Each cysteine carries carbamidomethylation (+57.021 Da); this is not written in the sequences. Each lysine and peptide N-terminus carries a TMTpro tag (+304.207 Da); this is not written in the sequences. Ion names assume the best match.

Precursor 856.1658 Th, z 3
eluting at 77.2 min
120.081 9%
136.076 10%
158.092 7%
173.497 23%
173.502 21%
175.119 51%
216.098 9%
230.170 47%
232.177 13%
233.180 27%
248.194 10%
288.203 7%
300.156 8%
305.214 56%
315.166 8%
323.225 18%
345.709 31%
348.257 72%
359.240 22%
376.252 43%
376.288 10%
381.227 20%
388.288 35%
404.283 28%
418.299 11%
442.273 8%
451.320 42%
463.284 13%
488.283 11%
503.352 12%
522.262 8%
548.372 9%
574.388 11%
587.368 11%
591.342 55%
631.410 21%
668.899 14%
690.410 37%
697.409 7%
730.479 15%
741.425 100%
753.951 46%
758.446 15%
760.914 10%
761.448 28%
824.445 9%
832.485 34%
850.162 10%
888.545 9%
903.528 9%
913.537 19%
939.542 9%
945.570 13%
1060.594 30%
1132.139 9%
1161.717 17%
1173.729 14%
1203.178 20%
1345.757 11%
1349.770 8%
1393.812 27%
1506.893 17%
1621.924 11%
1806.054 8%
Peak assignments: 175.119 -> y1+, 288.203 -> y2+, 591.342 -> y4+, 832.485 -> y6+, 945.570 -> y7+, 1060.594 -> y8+, 1393.812 -> b7+, 697.409 -> b7++, 1506.893 -> b8+, 753.951 -> b8++, 1621.924 -> b9+, 158.092 -> y1-NH3+, 850.162 -> prec-H2O+++, 730.479 -> int ISKP, 758.446 -> int KPNN, 305.214 -> tag ion
Top candidate: MISKPNNLDIQLM(+15.99)RLR (0.90)
Mods: oxidation on M13
Calculated monoisotopic mass: 2565.4744 Da
Mass error: +0.5 ppm
Matched intensity: 30%
Protein: NADH dehydrogenase [ubiquinone] iron-sulfur protein 3, mitochondrial (Ndufs3, D3ZG43)
Position in protein: 1-16
Protein's organism: Rattus norvegicus
Precursor neutral mass: 2565.476 Da

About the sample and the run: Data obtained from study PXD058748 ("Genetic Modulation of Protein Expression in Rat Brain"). Species sampled: Rattus norvegicus. Whole brain lysed in urea, Lys-C and trypsin digestion, 11-plex or 16-plex TMT labelling, offline basic reversed-phase fractionation, acidic LC-MS/MS on Orbitrap Fusion. Sample conditions: material: whole brain. Proteolysis was carried out with trypsin. Acquired on Orbitrap Fusion with HCD.